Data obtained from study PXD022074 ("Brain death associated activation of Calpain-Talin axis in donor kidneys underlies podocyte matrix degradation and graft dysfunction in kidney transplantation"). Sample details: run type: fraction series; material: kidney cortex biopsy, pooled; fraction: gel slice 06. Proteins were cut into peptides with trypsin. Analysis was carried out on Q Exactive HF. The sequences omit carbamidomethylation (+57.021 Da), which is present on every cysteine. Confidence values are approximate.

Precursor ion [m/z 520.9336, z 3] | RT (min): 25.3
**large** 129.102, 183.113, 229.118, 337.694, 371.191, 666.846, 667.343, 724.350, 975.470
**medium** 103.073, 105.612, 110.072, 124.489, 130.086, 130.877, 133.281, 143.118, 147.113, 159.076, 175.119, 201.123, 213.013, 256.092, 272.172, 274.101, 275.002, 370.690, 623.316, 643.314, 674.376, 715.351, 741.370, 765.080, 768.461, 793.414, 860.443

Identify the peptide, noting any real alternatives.
LDSAAKDADERIEK
Probability: 99%

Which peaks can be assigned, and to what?
129.102 = y1-H2O, 724.350 = y13^2, 667.343 = y12^2 isotope, 975.470 = y8, 666.846 = y12^2, 337.694 = y5^2, 229.118 = b2, 147.113 = y1, 201.123 = a2, 674.376 = y5, 130.086 = y1-NH3, 643.314 = b12^2, 274.101 = internal DSA, 623.316 = y11^2, 715.351 = y13-H2O^2, 256.092 = internal DSA-H2O, 860.443 = y7

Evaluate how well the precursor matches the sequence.
The calculated m/z is 520.9336, so the error is -0.1 ppm.

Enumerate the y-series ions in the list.
y1, y5, y7, y8, y11, y12 and y13.

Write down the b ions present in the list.
b2 and b12.